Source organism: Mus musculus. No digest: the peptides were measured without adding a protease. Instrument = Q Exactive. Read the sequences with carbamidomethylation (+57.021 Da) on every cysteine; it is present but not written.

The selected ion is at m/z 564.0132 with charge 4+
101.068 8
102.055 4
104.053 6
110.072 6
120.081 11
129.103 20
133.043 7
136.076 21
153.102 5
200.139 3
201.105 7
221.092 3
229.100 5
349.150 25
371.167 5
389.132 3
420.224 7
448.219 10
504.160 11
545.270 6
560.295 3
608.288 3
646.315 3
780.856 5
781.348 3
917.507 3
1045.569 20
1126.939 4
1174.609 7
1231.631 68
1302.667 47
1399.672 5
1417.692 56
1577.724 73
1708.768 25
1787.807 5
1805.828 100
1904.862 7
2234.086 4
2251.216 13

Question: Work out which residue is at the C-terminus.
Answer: That is arginine (R).

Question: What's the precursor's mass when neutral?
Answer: Using (m/z − 1.00728) × 4, the mass is 2252.024 Da.

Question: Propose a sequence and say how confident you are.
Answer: YGQVPMCDAGEQCAVRKGAR
Estimated confidence: almost certain, 99%

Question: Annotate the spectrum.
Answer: 1805.83 y16 | 1577.72 y14 | 1231.63 y11 | 1417.69 y13 | 1302.67 y12 | 349.15 b3 | 1708.77 y15 | 136.08 imm Y | 1045.57 y9 | 504.16 int. PMCD | 448.22 b4 | 201.11 int. PM-CO | 1174.61 y10 | 133.04 imm C(cam) | 420.22 a4 | 104.05 imm M | 545.27 b5 | 780.86 y14-NH3^2+ | 229.10 int. PM | 1399.67 y13-H2O | 1787.81 y16-H2O | 102.06 imm E | 917.51 y8 | 221.09 b2 | 389.13 int. PMC